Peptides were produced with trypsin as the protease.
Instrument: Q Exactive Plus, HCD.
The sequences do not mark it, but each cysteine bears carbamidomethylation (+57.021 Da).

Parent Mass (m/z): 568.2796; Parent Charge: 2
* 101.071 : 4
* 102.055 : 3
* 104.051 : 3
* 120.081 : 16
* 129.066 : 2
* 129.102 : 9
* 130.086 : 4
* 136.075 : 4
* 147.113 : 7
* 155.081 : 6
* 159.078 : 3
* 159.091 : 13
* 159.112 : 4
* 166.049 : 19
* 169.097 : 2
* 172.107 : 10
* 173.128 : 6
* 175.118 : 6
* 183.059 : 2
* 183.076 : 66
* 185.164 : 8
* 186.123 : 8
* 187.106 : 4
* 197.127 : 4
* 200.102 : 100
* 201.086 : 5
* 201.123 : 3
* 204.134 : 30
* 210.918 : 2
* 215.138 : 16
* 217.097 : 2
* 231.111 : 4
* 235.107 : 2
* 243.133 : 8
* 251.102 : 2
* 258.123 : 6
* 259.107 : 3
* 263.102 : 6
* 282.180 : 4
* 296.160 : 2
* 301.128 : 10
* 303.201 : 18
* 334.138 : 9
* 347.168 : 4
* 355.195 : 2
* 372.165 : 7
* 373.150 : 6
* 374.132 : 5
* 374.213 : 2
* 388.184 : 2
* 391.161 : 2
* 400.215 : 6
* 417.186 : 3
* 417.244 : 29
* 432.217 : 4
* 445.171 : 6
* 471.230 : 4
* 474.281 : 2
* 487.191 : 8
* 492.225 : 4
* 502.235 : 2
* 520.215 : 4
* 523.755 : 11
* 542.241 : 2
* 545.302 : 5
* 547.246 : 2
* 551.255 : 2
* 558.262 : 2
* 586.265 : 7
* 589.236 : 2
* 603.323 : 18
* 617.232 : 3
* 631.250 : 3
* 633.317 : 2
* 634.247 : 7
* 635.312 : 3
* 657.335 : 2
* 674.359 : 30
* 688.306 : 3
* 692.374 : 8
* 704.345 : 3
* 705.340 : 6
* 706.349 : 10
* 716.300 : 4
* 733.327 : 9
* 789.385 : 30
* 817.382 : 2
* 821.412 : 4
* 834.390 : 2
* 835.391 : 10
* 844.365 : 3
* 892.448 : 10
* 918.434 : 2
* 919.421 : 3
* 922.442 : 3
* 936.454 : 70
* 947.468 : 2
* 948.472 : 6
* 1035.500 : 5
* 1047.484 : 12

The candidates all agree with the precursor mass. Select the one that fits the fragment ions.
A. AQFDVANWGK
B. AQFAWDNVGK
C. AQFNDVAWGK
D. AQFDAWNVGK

D

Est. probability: 99%
Fragment ions:
* 101.071 = imm(Q)
* 120.081 = imm(F)
* 129.102 = y1-H2O
* 130.086 = y1-NH3
* 147.113 = y1
* 159.091 = imm(W)
* 172.107 = a2
* 183.076 = b2-NH3
* 186.123 = y2-H2O
* 187.106 = y2-NH3
* 200.102 = b2
* 204.134 = y2
* 235.107 = internal FD-CO
* 258.123 = internal AW
* 263.102 = internal FD
* 301.128 = internal WN
* 303.201 = y3
* 334.138 = internal FDA
* 347.168 = b3
* 372.165 = internal AWN
* 373.150 = internal DAW
* 391.161 = internal QFD
* 400.215 = y4-NH3
* 417.244 = y4
* 445.171 = b4-NH3
* 471.230 = internal AWNV
* 487.191 = internal DAWN
* 520.215 = internal FDAW
* 523.755 = y9-H2O++
* 603.323 = y5
* 657.335 = y6-NH3
* 674.359 = y6
* 789.385 = y7
* 918.434 = y8-H2O
* 919.421 = y8-NH3
* 936.454 = y8
* 1047.484 = y9-NH3
Likely co-fragmented peptide: EIAEFIQER (2+), giving y1 175.118, b2 243.133, y3 432.217, y4 545.302, y5 692.374, y6 821.412, y7 892.448